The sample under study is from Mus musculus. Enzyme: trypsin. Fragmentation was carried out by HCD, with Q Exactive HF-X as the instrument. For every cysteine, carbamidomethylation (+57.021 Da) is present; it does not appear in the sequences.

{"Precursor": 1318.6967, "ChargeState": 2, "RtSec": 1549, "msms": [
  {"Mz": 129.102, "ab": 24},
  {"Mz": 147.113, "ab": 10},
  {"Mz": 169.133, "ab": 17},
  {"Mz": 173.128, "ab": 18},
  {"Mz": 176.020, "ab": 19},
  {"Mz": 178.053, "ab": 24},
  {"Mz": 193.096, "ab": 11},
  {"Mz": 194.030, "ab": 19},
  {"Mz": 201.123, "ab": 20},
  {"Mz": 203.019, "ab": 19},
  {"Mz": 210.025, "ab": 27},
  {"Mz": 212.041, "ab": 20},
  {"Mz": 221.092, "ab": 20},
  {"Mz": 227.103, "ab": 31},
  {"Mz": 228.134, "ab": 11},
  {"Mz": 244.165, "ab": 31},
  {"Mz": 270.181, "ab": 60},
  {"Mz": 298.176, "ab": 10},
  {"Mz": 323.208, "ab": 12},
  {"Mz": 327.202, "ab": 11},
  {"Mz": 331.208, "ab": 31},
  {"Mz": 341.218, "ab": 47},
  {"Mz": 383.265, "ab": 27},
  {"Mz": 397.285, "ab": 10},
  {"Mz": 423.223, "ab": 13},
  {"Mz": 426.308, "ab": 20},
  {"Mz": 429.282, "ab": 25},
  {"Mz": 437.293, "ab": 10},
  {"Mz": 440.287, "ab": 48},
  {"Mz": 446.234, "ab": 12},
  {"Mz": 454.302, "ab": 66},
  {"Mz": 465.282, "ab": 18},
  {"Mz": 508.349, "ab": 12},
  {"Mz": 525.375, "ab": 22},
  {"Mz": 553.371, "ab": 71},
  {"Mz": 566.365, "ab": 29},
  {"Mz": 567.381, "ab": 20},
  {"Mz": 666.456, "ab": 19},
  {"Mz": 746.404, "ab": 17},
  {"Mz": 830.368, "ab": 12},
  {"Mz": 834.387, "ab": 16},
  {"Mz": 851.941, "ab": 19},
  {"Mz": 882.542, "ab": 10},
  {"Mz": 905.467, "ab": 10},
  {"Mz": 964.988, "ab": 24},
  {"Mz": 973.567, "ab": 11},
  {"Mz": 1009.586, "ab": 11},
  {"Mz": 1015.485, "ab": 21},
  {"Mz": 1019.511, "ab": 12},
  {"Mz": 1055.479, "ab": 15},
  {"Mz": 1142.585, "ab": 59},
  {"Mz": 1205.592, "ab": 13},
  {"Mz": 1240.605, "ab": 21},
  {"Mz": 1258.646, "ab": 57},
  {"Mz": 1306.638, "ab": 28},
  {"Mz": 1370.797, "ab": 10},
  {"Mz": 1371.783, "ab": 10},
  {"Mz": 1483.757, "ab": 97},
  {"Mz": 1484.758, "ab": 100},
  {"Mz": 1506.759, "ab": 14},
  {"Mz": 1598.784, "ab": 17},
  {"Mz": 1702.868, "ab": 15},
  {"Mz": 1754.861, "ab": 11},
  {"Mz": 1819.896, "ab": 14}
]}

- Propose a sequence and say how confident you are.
  1) GVLIAVLDTGVDPGAPGMQVTTDGKPK - secure

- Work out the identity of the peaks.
  129.102 (a2); 147.113 (y1); 244.165 (y2); 270.181 (b3); 383.265 (b4); 426.308 (a5); 429.282 (y4); 454.302 (b5); 525.375 (a6); 553.371 (b6); 666.456 (b7); 746.404 (y7); 1258.646 (y12); 1483.757 (y15); 1484.758 (y15+i); 1598.784 (y16); 1754.861 (y18)

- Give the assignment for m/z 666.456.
  What appears at m/z 666.456 is b7, namely the first 7 residues (GVLIAVL), charge 1+.

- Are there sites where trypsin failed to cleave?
  None were missed.